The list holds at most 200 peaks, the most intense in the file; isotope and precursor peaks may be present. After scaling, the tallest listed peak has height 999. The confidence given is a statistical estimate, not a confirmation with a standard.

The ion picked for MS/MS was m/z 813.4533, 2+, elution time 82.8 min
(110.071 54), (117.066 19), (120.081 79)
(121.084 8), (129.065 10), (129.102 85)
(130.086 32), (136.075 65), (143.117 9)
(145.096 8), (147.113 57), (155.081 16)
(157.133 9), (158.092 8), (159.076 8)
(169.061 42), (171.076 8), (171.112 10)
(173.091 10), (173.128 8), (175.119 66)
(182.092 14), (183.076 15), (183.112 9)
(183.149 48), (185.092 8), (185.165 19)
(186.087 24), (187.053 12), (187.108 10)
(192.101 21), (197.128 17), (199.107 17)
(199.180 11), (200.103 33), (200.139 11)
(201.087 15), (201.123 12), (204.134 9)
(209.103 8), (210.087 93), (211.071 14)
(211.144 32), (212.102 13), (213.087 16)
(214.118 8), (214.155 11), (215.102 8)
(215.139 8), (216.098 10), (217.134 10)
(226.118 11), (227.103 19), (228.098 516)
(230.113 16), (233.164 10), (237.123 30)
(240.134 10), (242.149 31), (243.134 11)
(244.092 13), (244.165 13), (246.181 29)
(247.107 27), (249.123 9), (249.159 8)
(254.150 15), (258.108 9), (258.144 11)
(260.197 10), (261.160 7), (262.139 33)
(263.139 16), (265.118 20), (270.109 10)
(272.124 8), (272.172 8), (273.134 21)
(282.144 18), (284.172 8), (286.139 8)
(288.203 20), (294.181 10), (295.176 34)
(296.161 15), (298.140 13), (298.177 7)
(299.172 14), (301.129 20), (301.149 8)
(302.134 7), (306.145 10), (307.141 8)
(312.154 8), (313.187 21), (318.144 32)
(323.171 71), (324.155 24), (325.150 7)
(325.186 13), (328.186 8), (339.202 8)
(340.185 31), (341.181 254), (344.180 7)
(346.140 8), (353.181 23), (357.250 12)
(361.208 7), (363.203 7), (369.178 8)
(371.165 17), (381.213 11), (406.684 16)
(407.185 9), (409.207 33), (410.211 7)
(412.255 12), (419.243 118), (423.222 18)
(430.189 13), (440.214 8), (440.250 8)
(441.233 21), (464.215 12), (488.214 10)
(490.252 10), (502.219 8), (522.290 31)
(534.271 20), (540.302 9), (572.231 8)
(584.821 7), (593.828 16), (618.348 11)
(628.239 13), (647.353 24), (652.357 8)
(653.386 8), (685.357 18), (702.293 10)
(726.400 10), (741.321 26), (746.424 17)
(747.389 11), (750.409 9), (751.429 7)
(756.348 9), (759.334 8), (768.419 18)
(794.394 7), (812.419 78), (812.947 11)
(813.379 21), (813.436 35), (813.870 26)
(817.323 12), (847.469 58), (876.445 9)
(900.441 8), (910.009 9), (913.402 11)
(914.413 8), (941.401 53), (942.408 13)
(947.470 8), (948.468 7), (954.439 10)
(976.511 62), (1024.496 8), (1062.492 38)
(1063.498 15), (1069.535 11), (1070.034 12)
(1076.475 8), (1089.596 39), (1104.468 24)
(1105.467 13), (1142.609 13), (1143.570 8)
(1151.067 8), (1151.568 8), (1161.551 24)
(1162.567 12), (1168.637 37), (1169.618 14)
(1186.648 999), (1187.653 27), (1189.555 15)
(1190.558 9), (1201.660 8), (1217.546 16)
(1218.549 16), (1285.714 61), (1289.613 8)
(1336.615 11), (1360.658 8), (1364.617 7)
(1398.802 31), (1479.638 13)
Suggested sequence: [Acetyl]-GQLVPLETVLDMLR
Estimated probability: 99%
Molecular formula: C72H124N18O22S
Mass error: +3.8 ppm
Intensity explained: 55%
Bonds covered: 12 of 13
Protein: Adenylate kinase isoenzyme 1 (AK1, P00568)
Neutral mass: 1624.892 Da
Residues the ladder does not order: G1-Q2
Matched peaks: [(158.092, "y1-NH3"), (173.128, "int. TV-CO"), (175.119, "y1"), (183.112, "int. TV-H2O"), (183.149, "int. PL-CO"), (197.128, "int. VP"), (200.103, "a2"), (201.123, "int. TV"), (210.087, "b2-H2O"), (211.071, "b2-NH3"), (211.144, "int. PL"), (214.155, "int. QL-CO"), (215.139, "int. LE-CO"), (228.098, "b2"), (242.149, "int. QL"), (243.134, "int. LE"), (288.203, "y2"), (313.187, "a3"), (323.171, "b3-H2O"), (324.155, "b3-NH3"), (328.186, "int. VLD"), (340.185, "int. PLE"), (341.181, "b3"), (344.180, "int. LET"), (412.255, "a4"), (419.243, "y3"), (423.222, "b4-NH3"), (440.250, "b4"), (441.233, "int. PLET"), (534.271, "y4"), (540.302, "int. PLETV"), (584.821, "y10-H2O²⁺"), (593.828, "y10²⁺"), (647.353, "y5"), (653.386, "int. PLETVL"), (746.424, "y6"), (847.469, "y7"), (976.511, "y8"), (1089.596, "y9"), (1168.637, "y10-H2O"), (1169.618, "y10-NH3"), (1186.648, "y10"), (1187.653, "y10 isotope"), (1285.714, "y11"), (1398.802, "y12")]

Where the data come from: The origin of the sample is Homo sapiens. The protease here was trypsin. Fragmentation was done with HCD.